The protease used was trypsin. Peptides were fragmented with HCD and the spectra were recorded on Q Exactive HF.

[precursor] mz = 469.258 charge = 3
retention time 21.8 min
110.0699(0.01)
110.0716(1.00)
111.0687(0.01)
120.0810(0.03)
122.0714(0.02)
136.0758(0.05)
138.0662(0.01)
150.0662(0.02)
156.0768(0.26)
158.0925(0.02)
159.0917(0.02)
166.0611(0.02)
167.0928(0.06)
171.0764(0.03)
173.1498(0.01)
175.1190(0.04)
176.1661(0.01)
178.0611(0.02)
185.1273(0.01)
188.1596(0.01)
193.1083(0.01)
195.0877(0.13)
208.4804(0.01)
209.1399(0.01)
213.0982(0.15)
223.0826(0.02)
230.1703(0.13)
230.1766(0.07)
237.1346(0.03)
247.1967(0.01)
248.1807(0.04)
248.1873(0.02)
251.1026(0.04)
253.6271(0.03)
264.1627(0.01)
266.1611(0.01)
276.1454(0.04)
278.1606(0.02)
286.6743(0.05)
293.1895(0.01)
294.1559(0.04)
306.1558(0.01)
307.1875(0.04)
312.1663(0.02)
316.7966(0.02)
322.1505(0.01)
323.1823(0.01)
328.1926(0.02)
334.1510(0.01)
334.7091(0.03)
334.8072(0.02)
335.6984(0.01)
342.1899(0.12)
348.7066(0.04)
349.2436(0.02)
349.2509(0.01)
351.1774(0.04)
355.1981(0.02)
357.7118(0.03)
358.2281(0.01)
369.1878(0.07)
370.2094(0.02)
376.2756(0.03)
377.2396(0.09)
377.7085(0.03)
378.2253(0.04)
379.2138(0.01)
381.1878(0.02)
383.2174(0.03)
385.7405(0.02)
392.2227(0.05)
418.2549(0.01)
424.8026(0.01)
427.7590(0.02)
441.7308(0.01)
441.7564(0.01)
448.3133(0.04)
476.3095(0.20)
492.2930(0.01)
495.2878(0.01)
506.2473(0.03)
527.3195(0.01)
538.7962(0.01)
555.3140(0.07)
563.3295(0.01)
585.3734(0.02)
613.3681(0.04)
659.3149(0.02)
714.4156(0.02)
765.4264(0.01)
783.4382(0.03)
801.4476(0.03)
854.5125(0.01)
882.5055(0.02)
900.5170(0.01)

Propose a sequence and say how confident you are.
  [TMT6plex]-FVHTSVHGVGH (confidence 99%)

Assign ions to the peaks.
y1 at 156.0768 | y2 at 213.0982 | y3 at 312.1663 | y4 at 369.1878 | y5 at 506.2473 | y5++ at 253.6271 | b1 at 377.2396 | b2 at 476.3095 | b3 at 613.3681 | b3++ at 307.1875 | b4 at 714.4156 | b4++ at 357.7118 | b5 at 801.4476 | b6 at 900.5170 | y1-H2O at 138.0662 | y2-H2O at 195.0877 | y3-H2O at 294.1559 | y4-H2O at 351.1774 | b4-H2O++ at 348.7066 | b5-H2O at 783.4382 | b5-H2O++ at 392.2227 | b6-H2O at 882.5055 | b6-H2O++ at 441.7564 | b8-H2O++ at 538.7962 | a1 at 349.2436 | a2 at 448.3133 | a3 at 585.3734 | int. VH-CO at 209.1399 | int. VH at 237.1346 | int. SVHG at 381.1878 | immonium H at 110.0716 | immonium F at 120.0810 | tag ion at 230.1703

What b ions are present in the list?
b1, b2, b3, b4, b5 and b6.

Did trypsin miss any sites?
No missed cleavages.

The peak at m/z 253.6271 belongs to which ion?
m/z 253.6271 corresponds to y5++, i.e. the last 5 residues (HGVGH), charge 2+.